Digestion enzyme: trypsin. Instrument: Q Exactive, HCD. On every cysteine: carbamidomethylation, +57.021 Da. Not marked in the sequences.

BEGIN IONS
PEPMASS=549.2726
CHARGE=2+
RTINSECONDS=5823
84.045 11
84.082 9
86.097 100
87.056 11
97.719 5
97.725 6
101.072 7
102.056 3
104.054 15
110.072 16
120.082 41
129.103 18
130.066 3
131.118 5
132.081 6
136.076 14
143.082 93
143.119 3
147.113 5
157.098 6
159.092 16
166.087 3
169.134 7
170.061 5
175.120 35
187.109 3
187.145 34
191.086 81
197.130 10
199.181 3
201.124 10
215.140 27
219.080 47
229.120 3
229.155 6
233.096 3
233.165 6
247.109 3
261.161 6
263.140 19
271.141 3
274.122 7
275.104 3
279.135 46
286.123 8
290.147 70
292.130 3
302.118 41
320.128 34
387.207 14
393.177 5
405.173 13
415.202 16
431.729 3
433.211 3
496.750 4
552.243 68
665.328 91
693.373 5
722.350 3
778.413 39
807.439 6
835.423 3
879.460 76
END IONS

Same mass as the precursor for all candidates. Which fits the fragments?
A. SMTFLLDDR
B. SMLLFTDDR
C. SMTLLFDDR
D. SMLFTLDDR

Choose C, SMTLLFDDR.

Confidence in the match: almost certain
Fragment annotation: 86.10 Imm-L/I, 104.05 Imm-M, 120.08 Imm-F, 175.12 y1, 187.15 int TL-CO, 191.09 a2, 197.13 int TL-H2O, 215.14 int TL, 219.08 b2, 233.10 int MT, 233.17 int LF-CO, 261.16 int LF, 290.15 y2, 292.13 a3, 302.12 b3-H2O, 320.13 b3, 405.17 y3, 415.20 b4-H2O, 433.21 b4, 496.75 y8-H2O²⁺, 552.24 y4, 665.33 y5, 693.37 b6, 778.41 y6, 879.46 y7